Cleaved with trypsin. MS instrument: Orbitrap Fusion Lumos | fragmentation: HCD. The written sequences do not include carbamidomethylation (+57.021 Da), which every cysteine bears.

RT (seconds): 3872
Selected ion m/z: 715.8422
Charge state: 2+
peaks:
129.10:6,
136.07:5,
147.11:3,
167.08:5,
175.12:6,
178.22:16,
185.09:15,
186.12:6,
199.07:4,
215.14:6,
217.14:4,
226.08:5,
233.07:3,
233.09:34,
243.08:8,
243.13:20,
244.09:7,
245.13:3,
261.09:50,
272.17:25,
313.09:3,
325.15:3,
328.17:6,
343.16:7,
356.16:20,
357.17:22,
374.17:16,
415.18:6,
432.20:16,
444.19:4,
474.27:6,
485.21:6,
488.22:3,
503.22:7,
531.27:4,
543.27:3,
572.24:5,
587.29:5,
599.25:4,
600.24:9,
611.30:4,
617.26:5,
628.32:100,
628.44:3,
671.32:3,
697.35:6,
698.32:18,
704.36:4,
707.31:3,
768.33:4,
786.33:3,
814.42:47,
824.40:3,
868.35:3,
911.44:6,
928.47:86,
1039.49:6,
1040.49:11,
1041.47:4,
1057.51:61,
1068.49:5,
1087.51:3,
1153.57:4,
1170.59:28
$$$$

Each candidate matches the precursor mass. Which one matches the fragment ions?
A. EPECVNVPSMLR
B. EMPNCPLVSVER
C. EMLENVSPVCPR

Candidate C. The number of matched b and y ions is 1 for A, 3 for B and 13 for C.

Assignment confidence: very strong, 99%
Peak assignments:
ion	m/z
int(SP-H2O)	167.08
y1	175.12
int(SP)	185.09
int(LE-CO)	215.14
int(ML-CO)	217.14
int(EN-H2O)	226.08
a2	233.09
b2-H2O	243.08
int(LE)	243.13
int(EN)	244.09
int(ML)	245.13
b2	261.09
y2	272.17
int(ENV-H2O)	325.15
int(ENV)	343.16
b3-H2O	356.16
int(LEN)	357.17
b3	374.17
y3-NH3	415.18
y3	432.20
int(SPVC)	444.19
b4-H2O	485.21
int(MLEN)	488.22
b4	503.22
y4	531.27
b5-H2O	599.25
b5-NH3	600.24
y5-NH3	611.30
b5	617.26
y5	628.32
y6-H2O	697.35
b6-H2O	698.32
b7-NH3	786.33
y7	814.42
y8-NH3	911.44
y8	928.47
y9-H2O	1039.49
y9-NH3	1040.49
y9	1057.51
y10-NH3	1153.57
y10	1170.59